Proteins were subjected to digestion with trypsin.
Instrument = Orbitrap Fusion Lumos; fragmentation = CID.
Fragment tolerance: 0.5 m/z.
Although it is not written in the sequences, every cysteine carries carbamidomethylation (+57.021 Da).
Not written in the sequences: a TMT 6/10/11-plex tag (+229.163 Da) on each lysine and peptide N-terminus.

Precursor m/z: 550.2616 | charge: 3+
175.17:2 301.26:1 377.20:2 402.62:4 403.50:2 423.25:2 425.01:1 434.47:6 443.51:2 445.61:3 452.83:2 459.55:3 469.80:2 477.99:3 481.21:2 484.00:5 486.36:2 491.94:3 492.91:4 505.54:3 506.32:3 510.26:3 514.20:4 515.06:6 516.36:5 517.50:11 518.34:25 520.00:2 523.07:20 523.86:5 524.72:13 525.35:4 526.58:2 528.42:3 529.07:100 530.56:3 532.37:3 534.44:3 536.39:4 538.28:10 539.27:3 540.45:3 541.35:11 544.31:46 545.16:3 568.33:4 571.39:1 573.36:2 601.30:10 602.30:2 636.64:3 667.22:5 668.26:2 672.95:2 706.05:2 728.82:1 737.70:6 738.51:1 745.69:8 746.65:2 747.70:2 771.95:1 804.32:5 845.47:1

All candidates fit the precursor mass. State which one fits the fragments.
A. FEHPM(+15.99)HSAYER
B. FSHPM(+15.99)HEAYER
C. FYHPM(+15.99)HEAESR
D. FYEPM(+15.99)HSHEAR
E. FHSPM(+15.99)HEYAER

It's E: FHSPM(+15.99)HEYAER.

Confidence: 98%
What each peak is: 544.31 parent-H2O+++, 524.72 y8++, 601.30 b3, 538.28 y4, 667.22 y5, 804.32 y6, 402.62 y6++, 514.20 b2, 568.33 y9++, 491.94 b6++, 539.27 y4 isotope, 423.25 b5++, 377.20 b1, 668.26 y5 isotope, 602.30 b3 isotope